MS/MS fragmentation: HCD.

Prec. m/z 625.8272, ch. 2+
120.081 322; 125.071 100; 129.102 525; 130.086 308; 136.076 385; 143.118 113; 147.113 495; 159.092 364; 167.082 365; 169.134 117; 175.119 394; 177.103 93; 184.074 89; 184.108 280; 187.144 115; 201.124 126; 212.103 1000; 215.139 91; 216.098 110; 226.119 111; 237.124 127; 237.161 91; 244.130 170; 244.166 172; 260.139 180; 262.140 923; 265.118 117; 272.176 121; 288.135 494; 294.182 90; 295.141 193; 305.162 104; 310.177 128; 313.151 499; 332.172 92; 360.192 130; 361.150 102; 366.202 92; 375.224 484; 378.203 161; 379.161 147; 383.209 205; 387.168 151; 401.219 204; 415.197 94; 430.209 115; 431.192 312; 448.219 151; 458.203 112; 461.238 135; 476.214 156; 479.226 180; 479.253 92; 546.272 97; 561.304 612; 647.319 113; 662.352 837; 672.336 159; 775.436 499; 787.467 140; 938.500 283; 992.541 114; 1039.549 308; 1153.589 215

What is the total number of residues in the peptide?
Its length is 10 residues.

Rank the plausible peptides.
PNTYITWIDK
Assignment confidence: 99%
Also possible: none

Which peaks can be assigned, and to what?
129.102 [y1-H2O], 130.086 [y1-NH3], 136.076 [imm Y], 147.113 [y1], 159.092 [imm W], 184.108 [a2], 187.144 [int(IT-CO)], 212.103 [b2], 215.139 [int(IT)], 216.098 [int(NT)], 237.124 [int(TY-CO)], 244.130 [y2-H2O], 260.139 [int(TW-CO)], 262.140 [y2], 265.118 [int(TY)], 288.135 [int(TW)], 295.141 [b3-H2O], 313.151 [b3], 360.192 [int(TYI-H2O)], 361.150 [int(NTY-H2O)], 375.224 [y3], 378.203 [int(TYI)], 379.161 [int(NTY)], 383.209 [int(ITW-H2O)], 401.219 [int(ITW)], 415.197 [int(WID)], 448.219 [a4], 458.203 [b4-H2O], 461.238 [y7-NH3 2+], 476.214 [b4], 479.253 [int(TYIT)], 561.304 [y4], 662.352 [y5], 672.336 [b6-H2O], 775.436 [y6], 938.500 [y7], 1039.549 [y8], 1153.589 [y9]

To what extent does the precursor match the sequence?
The mass error is +4.4 ppm, as the calculated m/z is 625.8244.

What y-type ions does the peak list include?
y1, y2, y3, y4, y5, y6, y7, y8 and y9.